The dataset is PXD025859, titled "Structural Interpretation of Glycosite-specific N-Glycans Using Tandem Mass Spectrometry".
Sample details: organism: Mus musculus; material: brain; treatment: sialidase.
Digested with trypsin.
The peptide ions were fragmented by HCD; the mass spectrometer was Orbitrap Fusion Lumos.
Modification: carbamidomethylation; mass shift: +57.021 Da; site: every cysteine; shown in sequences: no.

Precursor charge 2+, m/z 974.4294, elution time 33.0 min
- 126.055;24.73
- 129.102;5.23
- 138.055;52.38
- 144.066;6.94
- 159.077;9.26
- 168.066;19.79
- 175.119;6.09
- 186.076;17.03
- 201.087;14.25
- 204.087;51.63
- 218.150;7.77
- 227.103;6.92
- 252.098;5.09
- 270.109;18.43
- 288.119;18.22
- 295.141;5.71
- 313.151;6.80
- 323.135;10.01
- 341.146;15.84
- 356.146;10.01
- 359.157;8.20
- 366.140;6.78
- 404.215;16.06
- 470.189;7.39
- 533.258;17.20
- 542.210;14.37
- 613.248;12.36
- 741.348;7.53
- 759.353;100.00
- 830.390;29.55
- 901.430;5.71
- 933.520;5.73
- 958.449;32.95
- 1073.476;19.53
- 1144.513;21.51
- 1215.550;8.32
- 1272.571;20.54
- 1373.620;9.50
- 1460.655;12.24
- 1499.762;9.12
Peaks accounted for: 218.150 [y2] | 404.215 [y4] | 533.258 [y5] | 759.353 [y7] | 830.390 [y8] | 901.430 [y9] | 958.449 [y10] | 1073.476 [y11] | 1144.513 [y12] | 1215.550 [y13] | 1272.571 [y14] | 1373.620 [y15] | 1460.655 [y16] | 201.087 [b2] | 288.119 [b3] | 359.157 [b4] | 129.102 [y1-H2O] | 741.348 [y7-H2O] | 270.109 [b3-H2O] | 341.146 [b4-H2O] | 470.189 [b5-H2O] | 159.077 [internal-AS] | 227.103 [internal-PE] | 356.146 [internal-PEE] | 542.210 [internal-PEEGE] | 613.248 [internal-PEEGEA]
Candidate: EASAESTGAADGAAPEEGEAK, very strong
Formula: C77H122N22O37 | Error: +5.2 ppm | Order taken from the database: E1-A2, P15-E16, G18-E19, A20-K21